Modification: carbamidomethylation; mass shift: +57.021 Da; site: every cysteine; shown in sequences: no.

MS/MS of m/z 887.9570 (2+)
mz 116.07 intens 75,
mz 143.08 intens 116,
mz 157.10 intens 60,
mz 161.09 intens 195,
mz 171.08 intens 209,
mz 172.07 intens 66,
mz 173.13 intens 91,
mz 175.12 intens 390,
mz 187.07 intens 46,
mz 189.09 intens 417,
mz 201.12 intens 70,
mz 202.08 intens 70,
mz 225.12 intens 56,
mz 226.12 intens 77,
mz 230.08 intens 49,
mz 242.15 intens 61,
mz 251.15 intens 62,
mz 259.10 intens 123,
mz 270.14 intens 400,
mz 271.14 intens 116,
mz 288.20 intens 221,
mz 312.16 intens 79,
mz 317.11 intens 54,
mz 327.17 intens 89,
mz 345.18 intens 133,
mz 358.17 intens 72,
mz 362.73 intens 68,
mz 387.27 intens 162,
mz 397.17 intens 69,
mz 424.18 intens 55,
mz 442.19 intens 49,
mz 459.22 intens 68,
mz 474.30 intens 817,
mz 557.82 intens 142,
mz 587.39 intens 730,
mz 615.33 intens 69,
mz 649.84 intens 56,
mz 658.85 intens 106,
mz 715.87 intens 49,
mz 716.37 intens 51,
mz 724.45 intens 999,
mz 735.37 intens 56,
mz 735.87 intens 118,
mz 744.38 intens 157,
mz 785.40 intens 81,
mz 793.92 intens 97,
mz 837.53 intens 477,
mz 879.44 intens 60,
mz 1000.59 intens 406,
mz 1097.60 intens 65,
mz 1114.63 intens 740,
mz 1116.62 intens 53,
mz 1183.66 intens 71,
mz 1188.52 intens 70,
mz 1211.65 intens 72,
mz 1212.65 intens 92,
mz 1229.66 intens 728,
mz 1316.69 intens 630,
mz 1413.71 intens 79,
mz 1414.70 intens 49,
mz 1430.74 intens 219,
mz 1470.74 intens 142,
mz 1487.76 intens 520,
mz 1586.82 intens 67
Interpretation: STVGNSN(+0.98)NYLHLSVLR
Confidence: 99%
Monoisotopic mass: 1773.9010 Da
Matched intensity: 92%
Backbone bonds with an ion: 14 of 15
From protein: Complement C3 (C3, P01024)
Protein positions: 447-462
Protein's organism: Homo sapiens
Precursor neutral mass: 1773.899 Da
Peaks accounted for:
y6: 724.45
y4: 474.30
y9: 1114.63
y5: 587.39
y10: 1229.66
y11: 1316.69
y13: 1487.76
y7: 837.53
b2: 189.09
y8: 1000.59
b3-H2O: 270.14
y1: 175.12
y2: 288.20
y12: 1430.74
b2-H2O: 171.08
a2: 161.09
y3: 387.27
y13++: 744.38
y9++: 557.82
y13-NH3: 1470.74
b4: 345.18
GNS internal: 259.10
y13-NH3++: 735.87
VGN internal: 271.14
y11++: 658.85
y14++: 793.92
y10-NH3: 1212.65
TV-CO internal: 173.13
b4-H2O: 327.17
y14-NH3++: 785.40
y12-NH3: 1413.71
VGNS internal: 358.17
y10-H2O: 1211.65
b11: 1188.52
TV internal: 201.12
NS internal: 202.08
y10++: 615.33
b5: 459.22
y14: 1586.82
GN internal: 172.07
LH internal: 251.15
precursor-NH3++: 879.44
VG internal: 157.10
y11-H2O++: 649.84
y13-H2O++: 735.37
NSN(+0.98) internal: 317.11
y12++ isotope: 716.37
y12++: 715.87
N(+0.98)N internal: 230.08
b5-NH3: 442.19

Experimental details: Sampled organism(s): Homo sapiens. Sample conditions: clinical group: histologically normal; time: adult; material: urinary bladder; extract: basic reversed-phase peptide fractionation; method: basic reversed-phase fractionation, LTQ Orbitrap Elite; fraction: 17. Which fragmentation method? HCD.